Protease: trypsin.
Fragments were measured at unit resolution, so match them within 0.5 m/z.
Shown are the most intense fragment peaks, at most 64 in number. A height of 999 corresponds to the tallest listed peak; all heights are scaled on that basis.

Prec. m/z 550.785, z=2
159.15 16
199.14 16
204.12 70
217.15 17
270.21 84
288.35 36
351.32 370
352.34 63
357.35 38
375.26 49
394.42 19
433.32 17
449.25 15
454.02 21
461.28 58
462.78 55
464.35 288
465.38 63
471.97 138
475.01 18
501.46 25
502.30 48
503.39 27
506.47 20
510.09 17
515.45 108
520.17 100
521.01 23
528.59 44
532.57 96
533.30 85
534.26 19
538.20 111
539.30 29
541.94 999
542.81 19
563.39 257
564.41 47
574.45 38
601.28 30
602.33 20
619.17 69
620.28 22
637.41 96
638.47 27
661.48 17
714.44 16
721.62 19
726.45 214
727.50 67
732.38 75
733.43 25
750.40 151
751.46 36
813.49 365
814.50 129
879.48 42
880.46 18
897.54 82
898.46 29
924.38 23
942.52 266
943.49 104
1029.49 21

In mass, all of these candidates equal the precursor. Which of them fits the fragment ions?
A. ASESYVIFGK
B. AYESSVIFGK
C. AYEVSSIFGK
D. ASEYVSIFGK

Answer A: ASESYVIFGK. Series b and y, matched ions: 17 for A, 11 for B, 11 for C and 13 for D.

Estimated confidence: high
Labelled peaks:
* 159.15 = b2
* 204.12 = y2
* 270.21 = b3-H2O
* 351.32 = y3
* 352.34 = y3 isotope
* 375.26 = b4
* 464.35 = y4
* 465.38 = y4 isotope
* 471.97 = y8^2
* 515.45 = y9^2
* 520.17 = b5-H2O
* 521.01 = b5-H2O isotope
* 538.20 = b5
* 539.30 = b5 isotope
* 541.94 = precursor-H2O^2
* 563.39 = y5
* 564.41 = y5 isotope
* 637.41 = b6
* 638.47 = b6 isotope
* 726.45 = y6
* 727.50 = y6 isotope
* 732.38 = b7-H2O
* 733.43 = b7-H2O isotope
* 750.40 = b7
* 751.46 = b7 isotope
* 813.49 = y7
* 814.50 = y7 isotope
* 879.48 = b8-H2O
* 897.54 = b8
* 898.46 = b8 isotope
* 942.52 = y8
* 943.49 = y8 isotope
* 1029.49 = y9